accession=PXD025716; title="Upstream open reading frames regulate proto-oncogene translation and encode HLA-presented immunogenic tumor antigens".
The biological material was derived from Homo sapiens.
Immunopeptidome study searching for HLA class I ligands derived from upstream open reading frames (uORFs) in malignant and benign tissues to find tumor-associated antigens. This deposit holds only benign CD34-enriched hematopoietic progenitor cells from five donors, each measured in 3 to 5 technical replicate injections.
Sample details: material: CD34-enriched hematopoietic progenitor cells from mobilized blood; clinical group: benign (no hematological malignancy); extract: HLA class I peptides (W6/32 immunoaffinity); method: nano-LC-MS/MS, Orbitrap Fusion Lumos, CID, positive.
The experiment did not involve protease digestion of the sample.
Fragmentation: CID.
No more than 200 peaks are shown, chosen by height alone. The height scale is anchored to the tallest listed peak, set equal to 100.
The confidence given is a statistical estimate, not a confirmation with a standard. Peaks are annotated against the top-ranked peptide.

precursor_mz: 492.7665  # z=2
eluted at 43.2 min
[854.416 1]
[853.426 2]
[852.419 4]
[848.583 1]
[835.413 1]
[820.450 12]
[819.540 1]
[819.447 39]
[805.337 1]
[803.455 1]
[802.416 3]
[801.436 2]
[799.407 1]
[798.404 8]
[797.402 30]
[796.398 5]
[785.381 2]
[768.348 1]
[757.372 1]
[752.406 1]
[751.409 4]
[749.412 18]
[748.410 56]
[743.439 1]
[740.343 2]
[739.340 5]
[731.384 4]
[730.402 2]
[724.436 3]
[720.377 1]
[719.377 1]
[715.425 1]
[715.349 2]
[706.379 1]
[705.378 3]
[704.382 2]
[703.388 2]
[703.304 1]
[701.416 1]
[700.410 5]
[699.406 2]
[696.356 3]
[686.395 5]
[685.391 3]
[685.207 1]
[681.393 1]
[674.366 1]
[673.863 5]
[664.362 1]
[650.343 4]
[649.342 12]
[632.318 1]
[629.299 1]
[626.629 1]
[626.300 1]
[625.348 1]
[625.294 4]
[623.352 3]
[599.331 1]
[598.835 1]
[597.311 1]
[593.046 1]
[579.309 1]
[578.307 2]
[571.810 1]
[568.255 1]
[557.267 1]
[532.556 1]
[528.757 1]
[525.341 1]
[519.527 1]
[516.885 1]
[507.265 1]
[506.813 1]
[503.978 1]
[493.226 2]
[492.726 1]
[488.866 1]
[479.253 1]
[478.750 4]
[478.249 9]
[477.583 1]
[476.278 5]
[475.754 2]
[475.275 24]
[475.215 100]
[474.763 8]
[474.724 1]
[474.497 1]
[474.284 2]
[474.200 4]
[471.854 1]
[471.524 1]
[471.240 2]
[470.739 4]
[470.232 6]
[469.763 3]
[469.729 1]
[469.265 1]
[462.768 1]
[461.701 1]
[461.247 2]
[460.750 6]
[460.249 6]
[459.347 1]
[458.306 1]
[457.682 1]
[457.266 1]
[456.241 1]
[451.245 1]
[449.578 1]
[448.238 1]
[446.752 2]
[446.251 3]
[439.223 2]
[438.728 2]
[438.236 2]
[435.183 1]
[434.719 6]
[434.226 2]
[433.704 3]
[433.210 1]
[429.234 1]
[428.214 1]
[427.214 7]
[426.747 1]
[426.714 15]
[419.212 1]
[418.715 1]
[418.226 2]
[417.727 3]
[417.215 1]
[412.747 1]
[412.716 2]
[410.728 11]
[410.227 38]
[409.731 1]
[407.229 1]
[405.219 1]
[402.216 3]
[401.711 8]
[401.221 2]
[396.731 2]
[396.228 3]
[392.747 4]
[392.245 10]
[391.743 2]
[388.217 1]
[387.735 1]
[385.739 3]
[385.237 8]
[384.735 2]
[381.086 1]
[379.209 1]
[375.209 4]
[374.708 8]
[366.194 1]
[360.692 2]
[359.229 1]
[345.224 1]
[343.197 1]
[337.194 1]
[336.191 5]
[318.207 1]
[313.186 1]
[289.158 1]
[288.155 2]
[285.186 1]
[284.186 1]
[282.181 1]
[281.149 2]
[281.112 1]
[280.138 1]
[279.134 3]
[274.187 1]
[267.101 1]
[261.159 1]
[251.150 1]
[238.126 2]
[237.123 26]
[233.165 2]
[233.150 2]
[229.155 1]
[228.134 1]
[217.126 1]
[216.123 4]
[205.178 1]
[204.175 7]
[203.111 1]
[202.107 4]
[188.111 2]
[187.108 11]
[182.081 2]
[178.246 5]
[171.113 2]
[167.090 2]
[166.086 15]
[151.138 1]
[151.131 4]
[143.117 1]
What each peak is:
* 166.086 = y1
* 167.090 = y1+i
* 237.123 = y2
* 238.126 = y2+i
* 313.186 = int. LQA
* 336.191 = y3
* 337.194 = y3+i
* 366.194 = b7-NH3^2
* 374.708 = b7^2
* 375.209 = b7^2+i
* 379.209 = b3
* 401.221 = b8-H2O^2
* 401.711 = b8-NH3^2
* 402.216 = b8-NH3^2+i
* 407.229 = y4
* 410.227 = b8^2
* 410.728 = b8^2+i
* 507.265 = b4
* 578.307 = b5
* 579.309 = b5+i
* 632.318 = b6-NH3
* 649.342 = b6
* 650.343 = b6+i
* 730.402 = b7-H2O
* 731.384 = b7-NH3
* 748.410 = b7
* 749.412 = b7+i
* 801.436 = b8-H2O
* 802.416 = b8-NH3
* 819.447 = b8
* 820.450 = b8+i
Candidate sequences:
- QHLQAAVAF (99%)
Modified residues: none
Error: -0.4 ppm
Matched intensity: 35%
Cleavages seen: 6 of 8
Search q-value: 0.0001
Source protein: U3 small nucleolar ribonucleoprotein protein IMP3 (IMP3, Q9NV31)
Residues whose order the peaks leave open: Q1-L3